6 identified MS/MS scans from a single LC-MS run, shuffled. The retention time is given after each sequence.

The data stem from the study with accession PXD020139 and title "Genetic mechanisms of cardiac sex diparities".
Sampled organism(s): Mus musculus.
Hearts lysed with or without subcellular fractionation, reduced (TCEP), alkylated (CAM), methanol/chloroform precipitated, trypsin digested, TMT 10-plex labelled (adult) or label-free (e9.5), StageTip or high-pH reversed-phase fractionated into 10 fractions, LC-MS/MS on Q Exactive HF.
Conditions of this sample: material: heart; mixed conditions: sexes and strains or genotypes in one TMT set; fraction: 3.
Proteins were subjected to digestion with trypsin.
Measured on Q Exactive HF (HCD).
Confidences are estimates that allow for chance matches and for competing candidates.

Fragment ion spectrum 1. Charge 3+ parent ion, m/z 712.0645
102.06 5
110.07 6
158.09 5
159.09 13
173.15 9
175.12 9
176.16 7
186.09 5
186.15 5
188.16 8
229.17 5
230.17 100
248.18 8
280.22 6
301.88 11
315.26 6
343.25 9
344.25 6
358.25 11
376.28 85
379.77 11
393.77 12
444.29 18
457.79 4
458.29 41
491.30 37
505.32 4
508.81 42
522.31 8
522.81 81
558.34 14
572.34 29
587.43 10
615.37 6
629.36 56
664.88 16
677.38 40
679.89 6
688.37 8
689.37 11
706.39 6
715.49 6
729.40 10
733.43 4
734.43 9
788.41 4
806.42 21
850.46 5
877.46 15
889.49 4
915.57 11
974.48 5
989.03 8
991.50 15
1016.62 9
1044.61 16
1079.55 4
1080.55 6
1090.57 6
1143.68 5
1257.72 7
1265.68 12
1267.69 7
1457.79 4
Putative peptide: [TMT6plex]-K[TMT6plex]QAEEVNAEWDK[TMT6plex]
ID confidence: confident
Ions assigned:
102.06 5 imm(E)
110.07 6 unassigned
158.09 5 internal NA-CO
159.09 13 imm(W)
173.15 9 unassigned
175.12 9 unassigned
176.16 7 unassigned
186.09 5 internal NA
186.15 5 unassigned
188.16 8 unassigned
229.17 5 unassigned
230.17 100 cleaved tag
248.18 8 unassigned
280.22 6 unassigned
301.88 11 unassigned
315.26 6 unassigned
343.25 9 unassigned
344.25 6 unassigned
358.25 11 b2^2
376.28 85 y1
379.77 11 unassigned
393.77 12 b3^2
444.29 18 unassigned
457.79 4 unassigned
458.29 41 b4^2
491.30 37 y2
505.32 4 unassigned
508.81 42 unassigned
522.31 8 unassigned
522.81 81 b5^2
558.34 14 unassigned
572.34 29 b6^2
587.43 10 b1
615.37 6 unassigned
629.36 56 b7^2
664.88 16 b8^2
677.38 40 y3
679.89 6 unassigned
688.37 8 unassigned
689.37 11 unassigned
706.39 6 precursor-NH3^3
715.49 6 b2
729.40 10 b9^2
733.43 4 unassigned
734.43 9 unassigned
788.41 4 y4-H2O
806.42 21 y4
850.46 5 unassigned
877.46 15 y5
889.49 4 unassigned
915.57 11 b4
974.48 5 y6-NH3
989.03 8 unassigned
991.50 15 y6
1016.62 9 a5
1044.61 16 b5
1079.55 4 unassigned
1080.55 6 unassigned
1090.57 6 y7
1143.68 5 b6
1257.72 7 b7
1265.68 12 unassigned
1267.69 7 unassigned
1457.79 4 b9
RT (min): 72.4

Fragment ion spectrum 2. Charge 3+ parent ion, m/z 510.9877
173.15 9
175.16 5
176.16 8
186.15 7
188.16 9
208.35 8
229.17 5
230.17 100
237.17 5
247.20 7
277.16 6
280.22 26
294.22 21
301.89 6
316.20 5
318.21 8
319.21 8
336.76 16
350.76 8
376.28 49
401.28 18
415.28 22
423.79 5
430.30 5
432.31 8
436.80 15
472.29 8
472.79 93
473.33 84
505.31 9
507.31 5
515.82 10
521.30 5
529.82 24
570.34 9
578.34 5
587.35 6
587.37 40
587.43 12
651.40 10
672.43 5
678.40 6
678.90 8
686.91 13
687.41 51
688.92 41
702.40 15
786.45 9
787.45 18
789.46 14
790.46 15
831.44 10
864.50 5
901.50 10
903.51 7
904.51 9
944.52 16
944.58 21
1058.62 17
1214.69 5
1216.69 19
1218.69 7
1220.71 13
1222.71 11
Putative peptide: [TMT6plex]-K[TMT6plex]LEDNPK[TMT6plex]
ID confidence: confident
Ions assigned:
173.15 9 unassigned
175.16 5 unassigned
176.16 8 unassigned
186.15 7 unassigned
188.16 9 unassigned
208.35 8 unassigned
229.17 5 unassigned
230.17 100 cleaved tag
237.17 5 y2^2
247.20 7 unassigned
277.16 6 unassigned
280.22 26 unassigned
294.22 21 b1^2
301.89 6 unassigned
316.20 5 unassigned
318.21 8 unassigned
319.21 8 unassigned
336.76 16 unassigned
350.76 8 b2^2
376.28 49 y1
401.28 18 unassigned
415.28 22 b3^2
423.79 5 unassigned
430.30 5 unassigned
432.31 8 unassigned
436.80 15 unassigned
472.29 8 unassigned
472.79 93 b4^2
473.33 84 y2
505.31 9 precursor-NH3^3
507.31 5 unassigned
515.82 10 unassigned
521.30 5 b5-NH3^2
529.82 24 b5^2
570.34 9 y3-NH3
578.34 5 b6^2
587.35 6 unassigned
587.37 40 y3
587.43 12 b1
651.40 10 unassigned
672.43 5 unassigned
678.40 6 unassigned
678.90 8 unassigned
686.91 13 unassigned
687.41 51 unassigned
688.92 41 unassigned
702.40 15 y4
786.45 9 unassigned
787.45 18 unassigned
789.46 14 unassigned
790.46 15 unassigned
831.44 10 y5
864.50 5 unassigned
901.50 10 unassigned
903.51 7 unassigned
904.51 9 unassigned
944.52 16 y6
944.58 21 b4
1058.62 17 b5
1214.69 5 unassigned
1216.69 19 unassigned
1218.69 7 unassigned
1220.71 13 unassigned
1222.71 11 unassigned
RT (min): 49.4

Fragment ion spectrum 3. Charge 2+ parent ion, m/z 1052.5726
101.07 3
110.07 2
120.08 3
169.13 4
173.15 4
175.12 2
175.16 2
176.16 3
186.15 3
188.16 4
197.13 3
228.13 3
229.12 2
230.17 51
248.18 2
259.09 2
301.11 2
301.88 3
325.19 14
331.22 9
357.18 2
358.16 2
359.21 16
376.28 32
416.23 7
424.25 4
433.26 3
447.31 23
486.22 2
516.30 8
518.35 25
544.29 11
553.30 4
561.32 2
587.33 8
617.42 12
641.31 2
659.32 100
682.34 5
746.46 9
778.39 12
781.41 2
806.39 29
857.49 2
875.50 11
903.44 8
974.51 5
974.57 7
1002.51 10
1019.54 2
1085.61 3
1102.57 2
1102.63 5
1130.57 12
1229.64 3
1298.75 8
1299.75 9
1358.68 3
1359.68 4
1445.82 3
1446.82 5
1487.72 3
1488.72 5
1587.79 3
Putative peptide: [TMT6plex]-EGQDFPVQVEEVAAK[TMT6plex]
ID confidence: confident
Ions assigned:
101.07 3 imm(Q)
110.07 2 unassigned
120.08 3 imm(F)
169.13 4 internal PV-CO
173.15 4 unassigned
175.12 2 unassigned
175.16 2 unassigned
176.16 3 unassigned
186.15 3 unassigned
188.16 4 unassigned
197.13 3 internal PV
228.13 3 internal VQ
229.12 2 internal VE
230.17 51 cleaved tag
248.18 2 unassigned
259.09 2 internal EE
301.11 2 internal GQD
301.88 3 unassigned
325.19 14 internal PVQ
331.22 9 a1
357.18 2 internal QVE
358.16 2 internal VEE
359.21 16 b1
376.28 32 y1
416.23 7 b2
424.25 4 internal PVQV
433.26 3 unassigned
447.31 23 y2
486.22 2 internal QVEE
516.30 8 a3
518.35 25 y3
544.29 11 b3
553.30 4 internal PVQVE
561.32 2 unassigned
587.33 8 unassigned
617.42 12 y4
641.31 2 b4-H2O
659.32 100 b4
682.34 5 internal PVQVEE
746.46 9 y5
778.39 12 a5
781.41 2 unassigned
806.39 29 b5
857.49 2 y6-H2O
875.50 11 y6
903.44 8 b6
974.51 5 a7
974.57 7 y7
1002.51 10 b7
1019.54 2 unassigned
1085.61 3 y8-NH3
1102.57 2 a8
1102.63 5 y8
1130.57 12 b8
1229.64 3 b9
1298.75 8 y10
1299.75 9 y10 13C
1358.68 3 b10
1359.68 4 b10 13C
1445.82 3 y11
1446.82 5 y11 13C
1487.72 3 b11
1488.72 5 b11 13C
1587.79 3 unassigned
RT (min): 110.1

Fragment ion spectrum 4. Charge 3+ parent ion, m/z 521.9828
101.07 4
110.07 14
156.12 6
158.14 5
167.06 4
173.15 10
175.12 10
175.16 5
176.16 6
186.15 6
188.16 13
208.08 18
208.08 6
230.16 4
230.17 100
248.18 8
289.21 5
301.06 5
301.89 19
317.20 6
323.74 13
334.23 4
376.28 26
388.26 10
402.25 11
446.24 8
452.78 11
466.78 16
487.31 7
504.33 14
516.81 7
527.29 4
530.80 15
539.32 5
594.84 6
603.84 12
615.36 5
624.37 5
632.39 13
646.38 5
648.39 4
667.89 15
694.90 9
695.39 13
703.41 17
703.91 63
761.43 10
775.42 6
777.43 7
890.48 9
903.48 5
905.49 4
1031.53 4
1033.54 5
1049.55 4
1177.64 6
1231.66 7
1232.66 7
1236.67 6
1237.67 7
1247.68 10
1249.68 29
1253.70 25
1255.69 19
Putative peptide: [TMT6plex]-SK[TMT6plex]EEQQK[TMT6plex]
ID confidence: confident
Ions assigned:
101.07 4 imm(Q)
110.07 14 unassigned
156.12 6 unassigned
158.14 5 unassigned
167.06 4 unassigned
173.15 10 unassigned
175.12 10 unassigned
175.16 5 unassigned
176.16 6 unassigned
186.15 6 unassigned
188.16 13 unassigned
208.08 18 unassigned
208.08 6 unassigned
230.16 4 unassigned
230.17 100 cleaved tag
248.18 8 unassigned
289.21 5 a1
301.06 5 unassigned
301.89 19 unassigned
317.20 6 b1
323.74 13 unassigned
334.23 4 unassigned
376.28 26 y1
388.26 10 unassigned
402.25 11 b3^2
446.24 8 unassigned
452.78 11 unassigned
466.78 16 b4^2
487.31 7 y2-NH3
504.33 14 y2
516.81 7 unassigned
527.29 4 unassigned
530.80 15 b5^2
539.32 5 unassigned
594.84 6 b6^2
603.84 12 unassigned
615.36 5 y3-NH3
624.37 5 y6^2
632.39 13 y3
646.38 5 unassigned
648.39 4 unassigned
667.89 15 unassigned
694.90 9 unassigned
695.39 13 unassigned
703.41 17 unassigned
703.91 63 unassigned
761.43 10 y4
775.42 6 unassigned
777.43 7 unassigned
890.48 9 y5
903.48 5 unassigned
905.49 4 unassigned
1031.53 4 unassigned
1033.54 5 unassigned
1049.55 4 unassigned
1177.64 6 unassigned
1231.66 7 unassigned
1232.66 7 unassigned
1236.67 6 unassigned
1237.67 7 unassigned
1247.68 10 unassigned
1249.68 29 unassigned
1253.70 25 unassigned
1255.69 19 unassigned
RT (min): 30.6

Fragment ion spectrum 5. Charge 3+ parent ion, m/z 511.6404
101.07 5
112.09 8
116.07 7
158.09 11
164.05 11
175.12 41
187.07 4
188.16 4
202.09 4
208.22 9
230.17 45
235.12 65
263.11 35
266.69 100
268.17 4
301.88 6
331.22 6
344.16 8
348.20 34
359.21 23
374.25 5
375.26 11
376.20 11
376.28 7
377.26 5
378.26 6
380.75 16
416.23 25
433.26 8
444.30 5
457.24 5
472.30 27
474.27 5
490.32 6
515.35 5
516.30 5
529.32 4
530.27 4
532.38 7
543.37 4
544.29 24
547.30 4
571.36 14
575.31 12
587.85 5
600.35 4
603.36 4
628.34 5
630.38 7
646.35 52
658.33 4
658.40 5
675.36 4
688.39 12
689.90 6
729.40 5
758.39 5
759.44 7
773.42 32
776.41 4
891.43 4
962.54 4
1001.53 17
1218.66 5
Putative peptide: [TMT6plex]-ELVSDLDK[TMT6plex]R
ID confidence: confident
Ions assigned:
101.07 5 unassigned
112.09 8 imm(R-NH3)
116.07 7 unassigned
158.09 11 y1-NH3
164.05 11 unassigned
175.12 41 y1
187.07 4 unassigned
188.16 4 unassigned
202.09 4 unassigned
208.22 9 unassigned
230.17 45 cleaved tag
235.12 65 unassigned
263.11 35 unassigned
266.69 100 y2^2
268.17 4 unassigned
301.88 6 unassigned
331.22 6 a1
344.16 8 unassigned
348.20 34 unassigned
359.21 23 b1
374.25 5 unassigned
375.26 11 unassigned
376.20 11 unassigned
376.28 7 unassigned
377.26 5 unassigned
378.26 6 unassigned
380.75 16 y4^2
416.23 25 unassigned
433.26 8 unassigned
444.30 5 a2
457.24 5 unassigned
472.30 27 b2
474.27 5 unassigned
490.32 6 unassigned
515.35 5 y2-NH3
516.30 5 unassigned
529.32 4 unassigned
530.27 4 unassigned
532.38 7 y2
543.37 4 a3
544.29 24 unassigned
547.30 4 unassigned
571.36 14 b3
575.31 12 unassigned
587.85 5 y8^2
600.35 4 unassigned
603.36 4 unassigned
628.34 5 unassigned
630.38 7 y3-NH3
646.35 52 unassigned
658.33 4 unassigned
658.40 5 b4
675.36 4 unassigned
688.39 12 unassigned
689.90 6 unassigned
729.40 5 unassigned
758.39 5 unassigned
759.44 7 unassigned
773.42 32 b5
776.41 4 unassigned
891.43 4 unassigned
962.54 4 y6
1001.53 17 b7
1218.66 5 unassigned
RT (min): 74.2

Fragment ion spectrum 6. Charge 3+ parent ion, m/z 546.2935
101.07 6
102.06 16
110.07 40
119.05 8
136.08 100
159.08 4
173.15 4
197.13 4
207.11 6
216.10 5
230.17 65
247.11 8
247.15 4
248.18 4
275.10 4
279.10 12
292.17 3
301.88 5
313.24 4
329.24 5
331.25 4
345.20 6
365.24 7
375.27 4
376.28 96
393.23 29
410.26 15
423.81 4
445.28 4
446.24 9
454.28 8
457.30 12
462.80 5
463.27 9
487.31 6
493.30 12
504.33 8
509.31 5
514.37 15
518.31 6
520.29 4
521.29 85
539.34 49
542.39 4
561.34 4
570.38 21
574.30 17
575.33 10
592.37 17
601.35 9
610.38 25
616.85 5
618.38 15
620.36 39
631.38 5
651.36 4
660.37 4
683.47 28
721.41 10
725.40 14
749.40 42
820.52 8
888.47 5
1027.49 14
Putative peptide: [TMT6plex]-YQVEYDAYK[TMT6plex]
ID confidence: confident
Ions assigned:
101.07 6 imm(Q)
102.06 16 imm(E)
110.07 40 unassigned
119.05 8 unassigned
136.08 100 imm(Y)
159.08 4 unassigned
173.15 4 unassigned
197.13 4 unassigned
207.11 6 unassigned
216.10 5 unassigned
230.17 65 cleaved tag
247.11 8 unassigned
247.15 4 unassigned
248.18 4 unassigned
275.10 4 unassigned
279.10 12 internal YD
292.17 3 unassigned
301.88 5 unassigned
313.24 4 unassigned
329.24 5 unassigned
331.25 4 unassigned
345.20 6 unassigned
365.24 7 a1
375.27 4 unassigned
376.28 96 y1
393.23 29 b1
410.26 15 unassigned
423.81 4 unassigned
445.28 4 unassigned
446.24 9 unassigned
454.28 8 unassigned
457.30 12 unassigned
462.80 5 unassigned
463.27 9 unassigned
487.31 6 unassigned
493.30 12 a2
504.33 8 unassigned
509.31 5 unassigned
514.37 15 unassigned
518.31 6 unassigned
520.29 4 unassigned
521.29 85 b2
539.34 49 y2
542.39 4 unassigned
561.34 4 unassigned
570.38 21 unassigned
574.30 17 unassigned
575.33 10 unassigned
592.37 17 a3
601.35 9 unassigned
610.38 25 y3
616.85 5 unassigned
618.38 15 unassigned
620.36 39 b3
631.38 5 unassigned
651.36 4 unassigned
660.37 4 unassigned
683.47 28 unassigned
721.41 10 a4
725.40 14 y4
749.40 42 b4
820.52 8 unassigned
888.47 5 y5
1027.49 14 b6
Further peaks fit a co-eluting peptide: [TMT6plex]-VQLLHSQNTSLINQK[TMT6plex], 4+, precursor 546.07. Ions: b2 457.30, y2 504.33, b3 570.38, y3 618.38, b4 683.47, b5 820.52
RT (min): 89.4